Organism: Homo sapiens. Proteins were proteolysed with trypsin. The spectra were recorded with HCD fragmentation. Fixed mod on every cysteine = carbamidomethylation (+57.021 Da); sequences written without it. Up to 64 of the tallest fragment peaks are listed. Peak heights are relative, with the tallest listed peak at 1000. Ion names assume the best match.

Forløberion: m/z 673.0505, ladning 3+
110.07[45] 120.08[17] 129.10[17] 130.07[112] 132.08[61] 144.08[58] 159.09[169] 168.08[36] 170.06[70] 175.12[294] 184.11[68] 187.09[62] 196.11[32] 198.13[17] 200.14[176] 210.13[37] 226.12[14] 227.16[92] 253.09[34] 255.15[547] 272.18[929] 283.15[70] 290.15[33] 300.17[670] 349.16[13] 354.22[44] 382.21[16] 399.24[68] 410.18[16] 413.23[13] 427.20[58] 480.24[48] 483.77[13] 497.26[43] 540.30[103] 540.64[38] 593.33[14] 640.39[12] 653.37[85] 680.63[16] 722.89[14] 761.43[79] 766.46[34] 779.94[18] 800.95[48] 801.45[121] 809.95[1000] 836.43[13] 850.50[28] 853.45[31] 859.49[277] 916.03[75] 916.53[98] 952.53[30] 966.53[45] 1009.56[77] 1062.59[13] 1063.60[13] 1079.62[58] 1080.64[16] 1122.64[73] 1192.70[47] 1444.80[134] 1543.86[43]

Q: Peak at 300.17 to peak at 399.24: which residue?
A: The gap amounts to 99.07; the matching residue is valine (V) at residue mass 99.07.

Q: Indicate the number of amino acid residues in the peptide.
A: 16 residues.

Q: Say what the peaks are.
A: 175.12 = y1, 290.15 = y2, 427.20 = y3, 653.37 = y5, 766.46 = y6, 952.53 = y7, 1009.56 = y8, 1122.64 = y9, 761.43 = y12++, 809.95 = y13++, 859.49 = y14++, 916.03 = y15++, 300.17 = b2, 399.24 = b3, 410.18 = y3-NH3, 800.95 = y13-H2O++, 801.45 = y13-NH3++, 272.18 = a2, 253.09 = internal-HD, 497.26 = internal-PGWR, 110.07 = immonium H, 159.09 = immonium W, 916.53 = y15++ 13C

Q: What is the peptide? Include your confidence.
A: WLVPGWRLGWILIHDR
Probability: 99%

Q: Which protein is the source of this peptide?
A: Tyrosine aminotransferase (TAT, P17735), residues 282 to 297.